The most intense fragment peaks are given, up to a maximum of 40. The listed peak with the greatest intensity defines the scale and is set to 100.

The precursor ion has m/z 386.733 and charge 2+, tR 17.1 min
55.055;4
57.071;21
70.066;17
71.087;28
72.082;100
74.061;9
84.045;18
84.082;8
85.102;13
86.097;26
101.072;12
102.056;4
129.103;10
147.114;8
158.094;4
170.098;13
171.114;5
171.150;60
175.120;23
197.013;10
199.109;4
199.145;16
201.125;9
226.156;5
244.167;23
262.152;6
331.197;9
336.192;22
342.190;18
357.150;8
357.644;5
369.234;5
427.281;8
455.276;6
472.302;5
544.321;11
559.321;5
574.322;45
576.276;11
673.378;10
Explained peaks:
* 147.114 = y1
* 244.167 = y2
* 331.197 = y3
* 574.322 = y6
* 199.145 = b2
* 129.103 = y1-H2O
* 226.156 = y2-H2O
* 171.150 = a2
* 70.066 = Imm-P
* 72.082 = Imm-V
* 84.082 = Imm-K-NH3
Call: VVSGVSPK
Confidence: 0.99
Molecular formula: C34H61N9O11
Calculated mass: 771.4491 Da
Bonds covered: 4 of 7
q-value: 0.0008
Order taken from the database: S3-V5

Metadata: Digestion enzyme: trypsin. The instrument was Q Exactive.